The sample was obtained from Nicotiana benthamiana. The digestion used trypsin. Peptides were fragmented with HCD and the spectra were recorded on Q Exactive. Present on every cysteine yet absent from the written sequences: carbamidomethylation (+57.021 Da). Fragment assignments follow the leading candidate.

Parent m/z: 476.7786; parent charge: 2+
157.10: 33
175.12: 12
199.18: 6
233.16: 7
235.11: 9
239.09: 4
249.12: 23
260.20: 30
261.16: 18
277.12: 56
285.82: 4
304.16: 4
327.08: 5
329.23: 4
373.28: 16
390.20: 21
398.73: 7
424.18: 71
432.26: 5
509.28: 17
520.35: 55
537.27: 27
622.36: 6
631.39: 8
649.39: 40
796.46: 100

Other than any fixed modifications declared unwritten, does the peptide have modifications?
Nope.

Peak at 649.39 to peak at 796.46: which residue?
A gap of 147.07 fits phenylalanine (F), residue mass 147.07.

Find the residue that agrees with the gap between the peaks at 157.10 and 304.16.
Taking the difference yields 147.06, in agreement with phenylalanine (F), residue mass 147.07.

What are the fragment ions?
| m/z | ion |
|---|---|
| 157.10 | b2 |
| 233.16 | FL-CO internal |
| 249.12 | FE-CO internal |
| 260.20 | y2 |
| 261.16 | FL internal |
| 277.12 | FE internal |
| 304.16 | b3 |
| 373.28 | y3 |
| 390.20 | EFL internal |
| 398.73 | y6^2 |
| 424.18 | FEF internal |
| 520.35 | y4 |
| 537.27 | FEFL internal |
| 649.39 | y5 |
| 796.46 | y6 |

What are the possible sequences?
GVFEFLIK (prob. 0.99)

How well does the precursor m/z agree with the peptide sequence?
The calculated m/z equals 476.7788; accordingly, the error equals -0.3 ppm.

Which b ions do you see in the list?
b2 and b3.